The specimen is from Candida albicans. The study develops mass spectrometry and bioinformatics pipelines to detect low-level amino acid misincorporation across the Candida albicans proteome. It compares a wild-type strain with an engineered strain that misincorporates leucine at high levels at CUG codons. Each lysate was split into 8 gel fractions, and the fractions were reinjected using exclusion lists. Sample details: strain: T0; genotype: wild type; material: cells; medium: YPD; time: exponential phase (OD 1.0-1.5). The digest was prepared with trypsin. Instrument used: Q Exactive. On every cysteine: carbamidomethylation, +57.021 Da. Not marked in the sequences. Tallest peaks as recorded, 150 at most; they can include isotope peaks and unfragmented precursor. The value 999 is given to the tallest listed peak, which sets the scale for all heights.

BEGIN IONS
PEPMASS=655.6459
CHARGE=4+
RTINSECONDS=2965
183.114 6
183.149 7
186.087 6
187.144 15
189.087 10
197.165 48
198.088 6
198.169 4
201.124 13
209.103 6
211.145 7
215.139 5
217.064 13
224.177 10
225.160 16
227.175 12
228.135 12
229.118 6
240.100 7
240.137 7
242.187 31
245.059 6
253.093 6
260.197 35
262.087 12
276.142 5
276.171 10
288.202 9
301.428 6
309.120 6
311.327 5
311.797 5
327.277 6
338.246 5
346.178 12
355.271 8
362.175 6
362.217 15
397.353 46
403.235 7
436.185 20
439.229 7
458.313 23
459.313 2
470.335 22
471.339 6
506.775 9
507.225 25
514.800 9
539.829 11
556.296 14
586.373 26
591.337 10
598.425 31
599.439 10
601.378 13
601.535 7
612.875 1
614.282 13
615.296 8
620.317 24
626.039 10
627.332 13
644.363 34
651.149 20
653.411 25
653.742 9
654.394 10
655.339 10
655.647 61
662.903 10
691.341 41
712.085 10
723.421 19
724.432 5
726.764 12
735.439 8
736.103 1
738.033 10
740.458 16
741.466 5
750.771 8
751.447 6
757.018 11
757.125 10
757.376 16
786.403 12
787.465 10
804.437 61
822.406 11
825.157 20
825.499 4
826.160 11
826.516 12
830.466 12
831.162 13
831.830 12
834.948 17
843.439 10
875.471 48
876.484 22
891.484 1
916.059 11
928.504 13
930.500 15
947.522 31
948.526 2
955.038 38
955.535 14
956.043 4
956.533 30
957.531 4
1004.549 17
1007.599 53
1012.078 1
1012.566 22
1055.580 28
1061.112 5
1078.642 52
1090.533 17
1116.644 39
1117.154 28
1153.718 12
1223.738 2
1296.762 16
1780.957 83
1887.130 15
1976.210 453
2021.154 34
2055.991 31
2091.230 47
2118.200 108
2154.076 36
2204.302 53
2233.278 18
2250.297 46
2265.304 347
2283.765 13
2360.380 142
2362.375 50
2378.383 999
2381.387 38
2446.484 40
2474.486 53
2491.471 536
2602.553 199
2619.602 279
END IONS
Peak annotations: 260.197 [y2], 187.144 [y3 2+], 470.335 [y4], 598.425 [y5], 1153.718 [y11], 612.875 [y12 2+], 740.458 [y15 2+], 1976.210 [y20], 2091.230 [y21], 726.764 [y22 3+], 2265.304 [y23], 2378.383 [y24], 2491.471 [y25], 831.162 [y25 3+], 242.187 [b2], 355.271 [b3], 644.363 [b6], 1296.762 [b13], 2360.380 [b24], 787.465 [b24 3+], 825.157 [b25 3+], 653.411 [y13-H2O 2+], 224.177 [b2-H2O], 225.160 [b2-NH3], 338.246 [b3-NH3], 627.332 [b6-NH3], 327.277 [a3], 651.149 [p-H2O 4+], 655.647 [p 4+], 183.114 [IS-H2O internal], 183.149 [PL-CO internal], 186.087 [AGG internal], 201.124 [IS internal], 211.145 [PL internal], 227.175 [II internal], 228.135 [VAG internal], 229.118 [ID internal], 471.339 [y4 13C], 825.499 [b25 3+ 13C]
Ranked matches:
* KIISSDARGVIGVVAGGGRIDKPLLK - 0.99
Monoisotopic mass: 2618.5596 Da | Precursor mass error: -1.9 ppm | Intensity explained: 55% | Protein match: Large ribosomal subunit protein uL2 (RPL2, A0A1D8PF08) | Location: 156-181 | Protein's organism: Candida albicans | Stretches of unproven order: A7-I11, G12-V13, G16-D21